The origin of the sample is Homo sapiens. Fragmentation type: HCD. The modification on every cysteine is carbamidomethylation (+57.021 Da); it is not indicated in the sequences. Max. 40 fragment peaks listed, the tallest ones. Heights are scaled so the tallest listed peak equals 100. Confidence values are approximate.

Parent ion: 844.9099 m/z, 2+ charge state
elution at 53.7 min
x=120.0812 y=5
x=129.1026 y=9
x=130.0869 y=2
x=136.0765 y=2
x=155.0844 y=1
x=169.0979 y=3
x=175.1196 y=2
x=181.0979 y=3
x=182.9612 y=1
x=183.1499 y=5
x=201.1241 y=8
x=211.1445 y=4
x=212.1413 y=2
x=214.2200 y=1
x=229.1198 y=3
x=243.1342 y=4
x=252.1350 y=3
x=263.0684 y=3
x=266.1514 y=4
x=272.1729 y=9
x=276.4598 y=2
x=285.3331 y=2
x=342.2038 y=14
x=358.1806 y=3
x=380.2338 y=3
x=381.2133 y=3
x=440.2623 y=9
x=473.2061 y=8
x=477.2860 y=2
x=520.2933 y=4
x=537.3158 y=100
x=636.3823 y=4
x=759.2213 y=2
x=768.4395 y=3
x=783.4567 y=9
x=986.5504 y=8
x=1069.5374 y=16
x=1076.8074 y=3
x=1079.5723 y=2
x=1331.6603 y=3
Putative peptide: PLM(+15.99)DFGNDFVPPAPR, probability 99%
Mods: oxidation on M3
Theoretical neutral mass: 1687.8028 Da
Explained intensity: 67%
Source protein: Reticulon-4 (RTN4, Q9NQC3)
Taxon: Homo sapiens
Precursor neutral mass: 1687.805 Da
Order not shown by the fragments: P1-L2, G6-D8, P12-A13
Peak assignments: 120.0812 -> immonium F, 169.0979 -> int. PA, 175.1196 -> y1, 183.1499 -> a2, 211.1445 -> b2, 263.0684 -> int. M(+15.99)D, 266.1514 -> int. PPA, 272.1729 -> y2, 358.1806 -> b3, 440.2623 -> y4, 473.2061 -> b4, 520.2933 -> y5-NH3, 537.3158 -> y5, 636.3823 -> y6, 783.4567 -> y7, 1069.5374 -> y10